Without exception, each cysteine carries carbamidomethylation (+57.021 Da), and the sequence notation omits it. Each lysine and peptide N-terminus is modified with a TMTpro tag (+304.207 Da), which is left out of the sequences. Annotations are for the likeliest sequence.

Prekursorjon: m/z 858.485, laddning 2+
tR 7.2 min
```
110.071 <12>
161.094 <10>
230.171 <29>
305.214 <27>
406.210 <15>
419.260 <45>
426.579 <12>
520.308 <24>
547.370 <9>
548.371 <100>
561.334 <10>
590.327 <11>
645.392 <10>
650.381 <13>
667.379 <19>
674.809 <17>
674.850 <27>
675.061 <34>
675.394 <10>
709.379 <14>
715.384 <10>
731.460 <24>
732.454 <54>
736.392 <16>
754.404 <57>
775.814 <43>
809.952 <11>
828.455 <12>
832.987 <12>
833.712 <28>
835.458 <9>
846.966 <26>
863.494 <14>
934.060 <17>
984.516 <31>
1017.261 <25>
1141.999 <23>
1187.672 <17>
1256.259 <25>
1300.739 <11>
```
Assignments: 305.214 (whole tag), 419.260 (b1), 520.308 (b2), 548.371 (y2), 590.327 (y8-NH3 2+), 667.379 (b3), 732.454 (y4), 736.392 (b4-H2O), 754.404 (b4), 835.458 (b5-H2O), 863.494 (y5), 984.516 (b6)
Possible peptides:
1) NTFSVMPSPK, 99%
Modified residues: only the fixed ones; Monoisotopic mass: 1714.9573 Da; Explained intensity: 45%; Bond coverage: 7 of 9; Measured neutral mass: 1714.955 Da; Peptide ends: one end was not made by the enzyme; Stretches of unproven order: P7-S8, P9-K10

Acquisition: Source organism: Homo sapiens. Sample conditions: run type: fraction series; material: spinal cord tissue; extract: high-pH reversed-phase peptide fraction; fraction: 23. Digestion: trypsin. Data were collected with HCD fragmentation on Orbitrap Astral.